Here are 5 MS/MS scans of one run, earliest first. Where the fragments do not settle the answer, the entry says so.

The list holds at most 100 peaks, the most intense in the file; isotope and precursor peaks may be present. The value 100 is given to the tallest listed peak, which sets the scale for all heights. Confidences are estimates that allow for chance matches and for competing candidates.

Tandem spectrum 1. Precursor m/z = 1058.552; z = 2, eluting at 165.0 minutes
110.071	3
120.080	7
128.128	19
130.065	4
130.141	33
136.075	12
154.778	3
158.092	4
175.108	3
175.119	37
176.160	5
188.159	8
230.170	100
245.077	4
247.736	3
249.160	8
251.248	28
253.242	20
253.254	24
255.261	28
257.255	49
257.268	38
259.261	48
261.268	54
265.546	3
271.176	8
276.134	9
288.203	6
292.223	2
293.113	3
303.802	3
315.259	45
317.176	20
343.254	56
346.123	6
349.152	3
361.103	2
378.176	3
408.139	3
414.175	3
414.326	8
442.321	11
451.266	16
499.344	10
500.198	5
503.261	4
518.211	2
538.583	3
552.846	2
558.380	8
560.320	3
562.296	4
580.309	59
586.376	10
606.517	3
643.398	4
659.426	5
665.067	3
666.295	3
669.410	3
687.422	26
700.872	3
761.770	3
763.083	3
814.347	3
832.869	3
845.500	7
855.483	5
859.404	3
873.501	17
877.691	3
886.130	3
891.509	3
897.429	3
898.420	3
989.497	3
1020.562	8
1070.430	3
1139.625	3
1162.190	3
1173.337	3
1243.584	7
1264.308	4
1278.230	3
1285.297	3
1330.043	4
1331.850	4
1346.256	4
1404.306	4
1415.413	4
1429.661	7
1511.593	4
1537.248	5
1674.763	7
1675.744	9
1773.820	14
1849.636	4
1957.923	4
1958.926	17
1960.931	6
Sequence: [TMT6plex]-LVGSTWFQATTDEYIR
Probability: 99%
Elemental formula: C94[13C]4H147N22[15N]O29
Cleavages seen: 12 of 15
From protein: Uncharacterized protein (MGAL_10B036451, A0A8B6GCT4)
Neutral mass: 2115.089 Da
Fragment ions:
| m/z | ion |
|---|---|
| 230.170 | cleaved tag |
| 580.309 | y4 |
| 343.254 | b1 |
| 315.259 | a1 |
| 175.119 | y1 |
| 130.141 | tag reporter |
| 687.422 | b5 |
| 128.128 | tag reporter |
| 873.501 | b6 |
| 451.266 | y3 |
| 1773.820 | y15 |
| 136.075 | imm. Y |
| 442.321 | b2 |
| 586.376 | b4 |
| 499.344 | b3 |
| 1020.562 | b7 |
| 271.176 | y2-NH3 |
| 414.326 | a2 |
| 558.380 | a4 |
| 1243.584 | y10 |
| 120.080 | imm. F |
| 1674.763 | y14 |
| 1429.661 | y11 |
| 288.203 | y2 |
| 346.123 | int. TDE |
| 855.483 | b6-H2O |
| 659.426 | a5 |
| 158.092 | y1-NH3 |
| 562.296 | y4-H2O |
| 408.139 | int. DEY |
| 669.410 | b5-H2O |
| 897.429 | y7 |

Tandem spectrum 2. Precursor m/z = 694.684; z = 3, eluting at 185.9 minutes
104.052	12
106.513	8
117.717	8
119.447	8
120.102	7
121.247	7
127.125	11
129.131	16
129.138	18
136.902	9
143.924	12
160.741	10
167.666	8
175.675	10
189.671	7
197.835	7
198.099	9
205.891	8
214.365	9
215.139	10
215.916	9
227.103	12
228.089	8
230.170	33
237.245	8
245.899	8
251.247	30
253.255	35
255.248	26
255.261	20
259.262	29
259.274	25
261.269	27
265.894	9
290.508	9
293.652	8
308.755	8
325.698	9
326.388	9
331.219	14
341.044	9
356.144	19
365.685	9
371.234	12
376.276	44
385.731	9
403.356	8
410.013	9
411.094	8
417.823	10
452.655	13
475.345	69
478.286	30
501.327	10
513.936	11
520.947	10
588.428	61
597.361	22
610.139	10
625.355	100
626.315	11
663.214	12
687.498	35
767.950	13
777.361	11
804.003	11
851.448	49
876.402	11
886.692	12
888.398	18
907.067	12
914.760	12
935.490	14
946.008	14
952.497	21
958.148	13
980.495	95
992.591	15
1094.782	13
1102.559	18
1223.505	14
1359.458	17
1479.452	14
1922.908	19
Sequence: no confident match
Neutral mass: 2081.030 Da

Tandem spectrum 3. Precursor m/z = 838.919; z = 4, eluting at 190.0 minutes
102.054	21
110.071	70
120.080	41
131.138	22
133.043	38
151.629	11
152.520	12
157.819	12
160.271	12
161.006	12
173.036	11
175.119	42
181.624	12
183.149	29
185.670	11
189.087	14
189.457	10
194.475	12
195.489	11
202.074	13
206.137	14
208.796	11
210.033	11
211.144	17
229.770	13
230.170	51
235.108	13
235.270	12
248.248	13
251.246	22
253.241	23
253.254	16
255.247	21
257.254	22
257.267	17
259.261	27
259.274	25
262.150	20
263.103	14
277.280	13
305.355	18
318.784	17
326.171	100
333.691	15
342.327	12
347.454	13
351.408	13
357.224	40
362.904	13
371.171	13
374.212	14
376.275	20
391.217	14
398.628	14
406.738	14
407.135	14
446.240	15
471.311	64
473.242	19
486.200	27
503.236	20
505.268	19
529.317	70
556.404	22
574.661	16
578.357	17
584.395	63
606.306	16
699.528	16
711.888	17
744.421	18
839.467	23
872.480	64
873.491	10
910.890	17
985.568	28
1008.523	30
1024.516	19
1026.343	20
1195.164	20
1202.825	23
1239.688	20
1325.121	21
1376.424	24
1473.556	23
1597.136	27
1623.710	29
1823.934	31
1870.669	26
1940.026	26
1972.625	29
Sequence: [TMT6plex]-IQLC[Carbamidomethyl]QLC[Carbamidomethyl]PLDFITSEEGATNINAC[Carbamidomethyl]TVR
Probability: 90%
Elemental formula: C139[13C]4H235N38[15N]O47S3
Cleavages seen: 7 of 26
From protein: Uncharacterized protein (MGAL_10B058600, A0A8B6F3H4)
Neutral mass: 3351.647 Da
Fragment ions:
| m/z | ion |
|---|---|
| 872.480 | b5 |
| 471.311 | b2 |
| 584.395 | b3 |
| 230.170 | cleaved tag |
| 175.119 | y1 |
| 120.080 | imm. F |
| 357.224 | y3-H2O |
| 133.043 | imm. C(cam) |
| 985.568 | b6 |
| 556.404 | a3 |
| 131.138 | tag reporter |
| 102.054 | imm. E |
| 744.421 | b4 |
| 606.306 | y5 |

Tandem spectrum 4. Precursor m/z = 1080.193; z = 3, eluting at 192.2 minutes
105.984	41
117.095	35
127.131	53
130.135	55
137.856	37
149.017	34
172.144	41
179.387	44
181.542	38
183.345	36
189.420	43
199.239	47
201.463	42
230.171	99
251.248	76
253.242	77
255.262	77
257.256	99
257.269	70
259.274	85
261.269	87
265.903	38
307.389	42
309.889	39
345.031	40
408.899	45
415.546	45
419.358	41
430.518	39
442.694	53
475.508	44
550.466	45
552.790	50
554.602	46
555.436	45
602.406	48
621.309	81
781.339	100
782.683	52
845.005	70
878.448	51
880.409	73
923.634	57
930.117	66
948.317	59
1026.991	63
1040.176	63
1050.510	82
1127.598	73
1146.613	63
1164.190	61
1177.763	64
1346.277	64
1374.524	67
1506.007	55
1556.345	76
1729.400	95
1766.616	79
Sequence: [TMT6plex]-FEDC[Carbamidomethyl]VVALM[Oxidation]MPWDEFDAYELK[TMT6plex]R
Probability: 35%
Also possible: [TMT6plex]-FEDC[Carbamidomethyl]VVALMM[Oxidation]PWDEFDAYELK[TMT6plex]R 25%; other 40%
The doubt is over which residue is modified.
Neutral mass: 3237.557 Da
Fragment ions, assuming the first:
| m/z | ion |
|---|---|
| 781.339 | b4 |
| 230.171 | cleaved tag |
| 1050.510 | b7 |
| 621.309 | b3 |
| 880.409 | b5 |
| 130.135 | tag reporter |
| 127.131 | tag reporter |

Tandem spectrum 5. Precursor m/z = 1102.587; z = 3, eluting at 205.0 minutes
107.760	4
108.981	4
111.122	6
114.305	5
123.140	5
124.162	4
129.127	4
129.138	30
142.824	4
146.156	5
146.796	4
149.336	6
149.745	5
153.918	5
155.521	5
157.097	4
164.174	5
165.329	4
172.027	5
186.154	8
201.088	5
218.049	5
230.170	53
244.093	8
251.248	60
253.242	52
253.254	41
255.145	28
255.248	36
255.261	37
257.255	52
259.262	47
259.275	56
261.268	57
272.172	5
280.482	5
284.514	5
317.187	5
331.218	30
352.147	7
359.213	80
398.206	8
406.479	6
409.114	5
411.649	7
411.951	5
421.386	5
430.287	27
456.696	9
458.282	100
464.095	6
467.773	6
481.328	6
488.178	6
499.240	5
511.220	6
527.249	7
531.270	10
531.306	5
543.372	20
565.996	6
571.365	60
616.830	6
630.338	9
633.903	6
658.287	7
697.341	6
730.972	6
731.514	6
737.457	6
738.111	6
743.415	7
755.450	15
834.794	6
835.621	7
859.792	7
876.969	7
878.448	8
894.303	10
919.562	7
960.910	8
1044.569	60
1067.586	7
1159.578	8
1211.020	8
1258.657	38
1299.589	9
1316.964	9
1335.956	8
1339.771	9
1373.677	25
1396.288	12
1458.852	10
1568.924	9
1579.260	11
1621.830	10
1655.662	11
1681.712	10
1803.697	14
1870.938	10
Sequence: [TMT6plex]-EVIPSVNEMEAFK[TMT6plex]DVDVAMLVGAMPR
Probability: 90%
Elemental formula: C140[13C]8H243N33[15N]2O43S3
Cleavages seen: 11 of 25
From protein: Malate dehydrogenase (MGAL_10B049307, Q3S892)
Neutral mass: 3304.739 Da
Fragment ions:
| m/z | ion |
|---|---|
| 458.282 | b2 |
| 359.213 | b1 |
| 1044.569 | y10 |
| 571.365 | b3 |
| 230.170 | cleaved tag |
| 1258.657 | y12 |
| 129.138 | tag reporter |
| 331.218 | a1 |
| 255.145 | y2-NH3 |
| 430.287 | a2 |
| 1373.677 | y13 |
| 543.372 | a3 |
| 755.450 | b5 |
| 531.270 | y5 |
| 630.338 | y6 |
| 398.206 | int. PSVN |
| 743.415 | y7 |
| 658.287 | int. PSVNEM |
| 527.249 | int. PSVNE |
| 272.172 | y2 |
| 129.127 | tag reporter |

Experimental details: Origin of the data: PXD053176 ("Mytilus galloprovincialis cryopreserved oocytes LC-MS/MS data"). The sample was sourced from Mytilus galloprovincialis. Experimental condition: material: oocytes; multiplexed conditions: seawater control, DMSO 1.5 M, ethylene glycol 1.5 M, each cryoprotectant with flash freezing or monitored slow freezing; fraction: 6. The enzyme used for digestion was trypsin. Run on LTQ Orbitrap Elite.